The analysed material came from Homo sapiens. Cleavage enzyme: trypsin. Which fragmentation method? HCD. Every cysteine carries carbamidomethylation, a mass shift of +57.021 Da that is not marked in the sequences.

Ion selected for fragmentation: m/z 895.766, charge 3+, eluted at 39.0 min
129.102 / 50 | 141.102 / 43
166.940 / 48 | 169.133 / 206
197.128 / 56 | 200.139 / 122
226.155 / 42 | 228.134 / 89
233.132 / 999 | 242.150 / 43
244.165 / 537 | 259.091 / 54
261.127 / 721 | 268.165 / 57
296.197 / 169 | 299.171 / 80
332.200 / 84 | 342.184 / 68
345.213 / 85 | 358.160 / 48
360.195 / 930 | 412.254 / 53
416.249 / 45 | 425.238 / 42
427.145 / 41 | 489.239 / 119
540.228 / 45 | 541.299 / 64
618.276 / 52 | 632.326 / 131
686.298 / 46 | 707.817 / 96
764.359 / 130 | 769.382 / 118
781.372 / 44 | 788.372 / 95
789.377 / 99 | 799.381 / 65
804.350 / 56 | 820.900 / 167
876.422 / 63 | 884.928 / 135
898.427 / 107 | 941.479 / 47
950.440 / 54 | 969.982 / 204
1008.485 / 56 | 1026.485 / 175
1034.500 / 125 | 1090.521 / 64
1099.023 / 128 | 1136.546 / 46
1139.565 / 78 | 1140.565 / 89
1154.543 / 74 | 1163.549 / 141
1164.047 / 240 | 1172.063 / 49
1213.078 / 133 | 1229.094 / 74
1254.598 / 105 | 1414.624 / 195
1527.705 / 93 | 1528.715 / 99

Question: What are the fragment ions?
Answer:
129.102,y1-H2O
197.128,b2-CH4SO
226.155,y2-H2O
233.132,a2
242.150,internal-LQ
244.165,y2
259.091,internal-EE
261.127,b2
296.197,b3-CH4SO
299.171,internal-GLQ
332.200,a3
342.184,b3-H2O
345.213,y3
358.160,internal-VEE
360.195,b3
412.254,internal-GLQL
416.249,y4
425.238,b4-CH4SO
489.239,b4
618.276,b5
632.326,y6
707.817,y12++
764.359,y13++
769.382,y7
804.350,b7
820.900,y14++
876.422,y15-NH3++
884.928,y15++
898.427,y8
941.479,y16++
969.982,y17++
1026.485,y9
1034.500,y18++
1090.521,y19-NH3++
1099.023,y19++
1139.565,y10
1140.565,b10-H2O
1154.543,y20-H2O++
1163.549,y20++
1164.047,y20++ iso1
1213.078,y21++
1254.598,y11
1414.624,y12
1527.705,y13
1528.715,b13-H2O

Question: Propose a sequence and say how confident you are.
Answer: M[Oxidation]LVEEEGLQLLCDIQEHSEATPK
Posterior probability: 0.99
Alternatives: nothing close

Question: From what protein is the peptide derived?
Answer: Protein zyg-11 homolog A (ZYG11A, Q6WRX3), residues 708 to 730.